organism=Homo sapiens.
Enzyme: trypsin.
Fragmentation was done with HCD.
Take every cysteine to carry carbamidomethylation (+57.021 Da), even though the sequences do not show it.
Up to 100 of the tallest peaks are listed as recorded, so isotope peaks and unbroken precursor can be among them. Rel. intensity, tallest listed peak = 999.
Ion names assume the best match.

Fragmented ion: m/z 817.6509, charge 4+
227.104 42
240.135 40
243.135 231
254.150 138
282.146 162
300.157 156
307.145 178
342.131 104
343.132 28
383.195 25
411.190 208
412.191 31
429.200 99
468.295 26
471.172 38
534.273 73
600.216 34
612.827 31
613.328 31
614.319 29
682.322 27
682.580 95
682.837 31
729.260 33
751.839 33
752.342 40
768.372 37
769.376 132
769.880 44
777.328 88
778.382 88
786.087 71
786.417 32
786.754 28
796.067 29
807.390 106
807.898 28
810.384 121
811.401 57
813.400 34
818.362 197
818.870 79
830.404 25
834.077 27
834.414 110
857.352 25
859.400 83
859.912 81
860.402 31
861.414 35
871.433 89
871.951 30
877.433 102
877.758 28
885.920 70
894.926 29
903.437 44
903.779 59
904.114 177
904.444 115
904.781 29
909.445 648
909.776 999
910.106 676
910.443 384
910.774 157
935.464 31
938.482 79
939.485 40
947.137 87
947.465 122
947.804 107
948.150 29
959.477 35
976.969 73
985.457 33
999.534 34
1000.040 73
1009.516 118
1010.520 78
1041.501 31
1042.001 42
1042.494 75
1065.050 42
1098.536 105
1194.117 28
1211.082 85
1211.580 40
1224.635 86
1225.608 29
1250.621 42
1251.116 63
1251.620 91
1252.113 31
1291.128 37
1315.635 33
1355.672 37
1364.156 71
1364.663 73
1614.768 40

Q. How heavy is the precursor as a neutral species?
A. 3266.574 Da, which is the difference m/z − 1.00728 multiplied by 4.

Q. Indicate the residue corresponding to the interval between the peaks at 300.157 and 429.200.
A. Difference 129.043, in line with glutamate (E) (residue mass 129.043).

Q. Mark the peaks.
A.
307.145,y(2) +CK
534.273,y(4) +NL
810.384,y(6) +FE
938.482,y(7) +K
1009.516,y(8) +A
1224.635,y(10) +SK
612.827,y(10)^2
807.390,y(13)^2 +MEE
871.433,y(14)^2 +K
999.534,y(16)^2 +KK
1250.621,y(20)^2
834.077,y(20)^3
909.445,y(22)^3 +PE
947.137,y(23)^3 +L
300.157,b(3) +EGL
429.200,b(4) +E
768.372,b(7) +LPE
282.146,b(3)-H2O
411.190,b(4)-H2O
813.400,precursor-NH3^4
227.104,internal PE
243.135,internal LE
342.131,internal PED
471.172,internal PEDE
600.216,internal PEDEE
729.260,internal PEDEEE
343.132,internal PED iso1
412.191,b(4)-H2O iso1
613.328,y(10)^2 iso1
807.898,y(13)^2 iso1
909.776,y(22)^3 iso1
910.106,y(22)^3 iso2
910.443,y(22)^3 iso3
939.485,y(7) iso1
947.465,y(23)^3 iso1
947.804,y(23)^3 iso2
1000.040,y(16)^2 iso1
1010.520,y(8) iso1
1251.116,y(20)^2 iso1
1251.620,y(20)^2 iso2
1252.113,y(20)^2 iso3

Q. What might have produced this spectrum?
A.
* EGLELPEDEEEKKKMEESKAKFENLCK | 99%

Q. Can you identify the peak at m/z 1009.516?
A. m/z: 1009.516 | Ion: y(8) | Description: the last 8 residues (AKFENLCK), charge 1+

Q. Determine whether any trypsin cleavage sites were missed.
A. Yes: after K12, K13, K14, K19 and K21 (5 in all).